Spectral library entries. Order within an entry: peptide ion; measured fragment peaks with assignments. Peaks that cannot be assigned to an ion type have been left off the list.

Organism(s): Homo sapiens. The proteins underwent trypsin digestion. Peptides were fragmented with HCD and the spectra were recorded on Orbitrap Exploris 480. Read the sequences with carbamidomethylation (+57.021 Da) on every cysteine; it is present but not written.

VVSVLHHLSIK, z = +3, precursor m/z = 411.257
129.102 58 y1-H2O+
130.086 35 y1-NH3+
147.113 86 y1+
171.149 78 a2+
199.145 17 b2+
347.229 100 y3+
424.262 17 y7++
517.313 31 y9++
597.375 21 y5+
734.433 22 y6+
847.514 17 y7+
Confidence: firm

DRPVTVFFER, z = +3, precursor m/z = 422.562
175.119 70 y1+
304.162 24 y2+
451.230 72 y3+
468.257 26 b4+
551.294 49 b5-H2O+
569.305 59 b5+
598.299 100 y4+
640.379 23 a6+
668.376 29 b6+
697.370 24 y5+
Confidence: good